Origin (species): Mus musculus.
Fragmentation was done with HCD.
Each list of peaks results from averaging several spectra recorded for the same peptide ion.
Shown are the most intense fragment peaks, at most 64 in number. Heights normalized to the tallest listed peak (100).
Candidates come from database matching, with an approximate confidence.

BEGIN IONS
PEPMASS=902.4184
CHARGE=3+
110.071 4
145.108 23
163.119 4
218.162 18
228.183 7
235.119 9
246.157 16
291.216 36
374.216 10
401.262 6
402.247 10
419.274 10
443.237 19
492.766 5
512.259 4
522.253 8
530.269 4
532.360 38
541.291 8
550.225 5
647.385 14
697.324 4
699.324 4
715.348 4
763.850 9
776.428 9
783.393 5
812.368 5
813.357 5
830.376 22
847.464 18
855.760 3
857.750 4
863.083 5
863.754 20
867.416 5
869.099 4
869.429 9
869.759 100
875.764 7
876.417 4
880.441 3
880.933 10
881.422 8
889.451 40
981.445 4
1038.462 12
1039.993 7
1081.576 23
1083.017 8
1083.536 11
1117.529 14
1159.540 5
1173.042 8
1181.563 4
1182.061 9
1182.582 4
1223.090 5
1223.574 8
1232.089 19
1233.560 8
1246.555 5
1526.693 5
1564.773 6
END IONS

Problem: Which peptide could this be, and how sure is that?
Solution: [+144.1021]-TQS[+79.9663]SGQDGRPQEEPHAEDLQK[+144.1021] [0.90] / [+144.1021]-TQSS[+79.9663]GQDGRPQEEPHAEDLQK[+144.1021] [0.05]
The site of the modification is ambiguous.

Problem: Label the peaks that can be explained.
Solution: 110.071 = imm H | 145.108 = tag ion | 218.162 = a1 | 235.119 = internal-PH | 246.157 = b1 | 291.216 = y1 | 374.216 = b2 | 401.262 = y2-H2O | 402.247 = y2-NH3 | 419.274 = y2 | 443.237 = b3-H3PO4 | 492.766 = y7^2 | 522.253 = b9-H3PO4^2 | 530.269 = b4-H3PO4 | 532.360 = y3 | 541.291 = y8^2 | 550.225 = internal-PHAED | 647.385 = y4 | 699.324 = b12-H3PO4^2 | 715.348 = b6-H3PO4 | 763.850 = b13-H3PO4^2 | 776.428 = y5 | 830.376 = b7-H3PO4 | 847.464 = y6 | 869.759 = parent-H3PO4^3 | 880.441 = y14-H2O^2 | 889.451 = y14^2 | 1038.462 = b18-H3PO4^2 | 1081.576 = y8 | 1083.017 = y18^2 | 1083.536 = y18^2 isotope | 1117.529 = y19-H3PO4^2 | 1181.563 = y20-H3PO4^2 | 1182.061 = y20-H3PO4^2 isotope | 1182.582 = y20-H3PO4^2 2nd isotope | 1526.693 = b13-H3PO4 | 1564.773 = y12

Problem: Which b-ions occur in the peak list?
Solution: b1 and b2.